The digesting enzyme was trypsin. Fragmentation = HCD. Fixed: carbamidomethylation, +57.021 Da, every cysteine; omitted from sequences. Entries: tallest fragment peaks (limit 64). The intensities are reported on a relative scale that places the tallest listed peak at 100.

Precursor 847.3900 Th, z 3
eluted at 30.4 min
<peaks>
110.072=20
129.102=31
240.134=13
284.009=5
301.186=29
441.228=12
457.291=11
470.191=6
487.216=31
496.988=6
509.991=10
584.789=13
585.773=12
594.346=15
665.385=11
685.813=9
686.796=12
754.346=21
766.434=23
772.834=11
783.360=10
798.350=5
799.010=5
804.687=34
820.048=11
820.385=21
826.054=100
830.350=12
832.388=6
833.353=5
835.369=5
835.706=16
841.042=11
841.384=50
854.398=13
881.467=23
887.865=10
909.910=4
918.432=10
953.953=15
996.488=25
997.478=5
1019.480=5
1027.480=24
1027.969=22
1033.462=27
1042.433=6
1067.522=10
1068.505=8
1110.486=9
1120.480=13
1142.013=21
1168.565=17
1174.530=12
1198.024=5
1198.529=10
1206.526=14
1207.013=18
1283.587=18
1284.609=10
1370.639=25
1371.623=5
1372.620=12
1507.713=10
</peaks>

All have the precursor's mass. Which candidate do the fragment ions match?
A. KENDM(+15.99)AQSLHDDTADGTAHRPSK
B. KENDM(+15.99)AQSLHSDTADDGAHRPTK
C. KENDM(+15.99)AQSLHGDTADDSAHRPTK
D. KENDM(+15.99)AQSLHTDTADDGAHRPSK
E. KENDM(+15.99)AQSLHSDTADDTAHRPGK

E, i.e. KENDM(+15.99)AQSLHSDTADDTAHRPGK. The number of matched b and y ions is 14 for A, 26 for B, 14 for C, 14 for D and 32 for E.

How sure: high, 99%
Assignments:
immonium H: 110.072
y1-18: 129.102
b2-18: 240.134
y3: 301.186
y8^2: 441.228
y4: 457.291
b4-17: 470.191
b4: 487.216
y11^2: 584.789
b10^2: 585.773
y5: 594.346
y6: 665.385
y13^2: 685.813
b12^2: 686.796
y14^2: 754.346
y7: 766.434
b14^2: 772.834
y22^3: 804.687
prec-64^3: 826.054
b15^2: 830.350
b7: 833.353
prec-18^3: 841.384
y16^2: 854.398
y8: 881.467
b16^2: 887.865
y17-17^2: 909.910
y17^2: 918.432
y18^2: 953.953
y9: 996.488
y19^2: 1027.480
b9: 1033.462
b19^2: 1042.433
y10: 1067.522
b20^2: 1120.480
y21^2: 1142.013
y11: 1168.565
y22-64^2: 1174.530
y22-17^2: 1198.024
y22-17^2 isotope: 1198.529
y22^2: 1206.526
y12: 1283.587
y13: 1370.639
y14: 1507.713